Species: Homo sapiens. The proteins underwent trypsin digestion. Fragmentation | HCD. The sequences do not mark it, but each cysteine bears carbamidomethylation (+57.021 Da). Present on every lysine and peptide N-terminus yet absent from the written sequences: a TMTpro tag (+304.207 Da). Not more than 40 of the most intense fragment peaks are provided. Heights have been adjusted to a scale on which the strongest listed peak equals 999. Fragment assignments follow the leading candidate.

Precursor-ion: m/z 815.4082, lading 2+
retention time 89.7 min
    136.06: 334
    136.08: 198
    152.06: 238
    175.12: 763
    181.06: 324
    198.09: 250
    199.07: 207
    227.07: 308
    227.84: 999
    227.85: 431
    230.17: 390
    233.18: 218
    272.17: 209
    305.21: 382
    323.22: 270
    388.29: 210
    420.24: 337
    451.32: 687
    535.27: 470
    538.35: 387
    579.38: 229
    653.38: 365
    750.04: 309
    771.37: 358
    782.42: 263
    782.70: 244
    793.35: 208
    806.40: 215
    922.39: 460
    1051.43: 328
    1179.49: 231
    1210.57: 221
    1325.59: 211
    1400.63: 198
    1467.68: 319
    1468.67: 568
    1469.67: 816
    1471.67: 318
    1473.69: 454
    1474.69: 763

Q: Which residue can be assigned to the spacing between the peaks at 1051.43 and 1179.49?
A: The difference is 128.06, which corresponds to glutamine (Q), residue mass 128.06.

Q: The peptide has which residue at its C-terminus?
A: It is lysine (K).

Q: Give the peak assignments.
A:
m/z 451.32: y1 +K
m/z 579.38: y2 +Q
m/z 1210.57: y7
m/z 420.24: b1 +D
m/z 535.27: b2 +D
m/z 793.35: b4 +EE
m/z 922.39: b5 +E
m/z 1051.43: b6 +E
m/z 1179.49: b7 +Q
m/z 806.40: p-H2O^2
m/z 305.21: cleaved tag

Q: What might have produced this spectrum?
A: DDEEEEQK (very high, 99%)

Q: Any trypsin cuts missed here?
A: No missed cleavages.

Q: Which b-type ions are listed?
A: b1, b2, b4, b5, b6 and b7.

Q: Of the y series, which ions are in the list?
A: y1, y2 and y7.